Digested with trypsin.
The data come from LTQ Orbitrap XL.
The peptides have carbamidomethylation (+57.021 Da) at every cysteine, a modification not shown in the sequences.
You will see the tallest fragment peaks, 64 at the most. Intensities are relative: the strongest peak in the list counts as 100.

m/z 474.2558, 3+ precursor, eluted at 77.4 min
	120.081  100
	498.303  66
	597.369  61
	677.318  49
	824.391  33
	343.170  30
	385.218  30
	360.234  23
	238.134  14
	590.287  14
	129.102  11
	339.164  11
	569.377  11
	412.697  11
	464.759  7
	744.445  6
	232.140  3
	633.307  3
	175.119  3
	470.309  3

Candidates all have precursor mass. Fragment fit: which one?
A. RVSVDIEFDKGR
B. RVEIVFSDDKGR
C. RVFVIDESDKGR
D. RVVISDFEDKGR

Option B: RVEIVFSDDKGR. Matched b and y fragment ions: 4 for A, 13 for B, 4 for C and 4 for D.

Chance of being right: 99%
Fragment assignments: {"b2-NH3++": 120.081, "y1": 175.119, "y2": 232.140, "y4++": 238.134, "y6++": 339.164, "y3": 360.234, "b3": 385.218, "y7++": 412.697, "a4": 470.309, "b4": 498.303, "a5": 569.377, "y5": 590.287, "b5": 597.369, "y6": 677.318, "b6": 744.445, "y7": 824.391}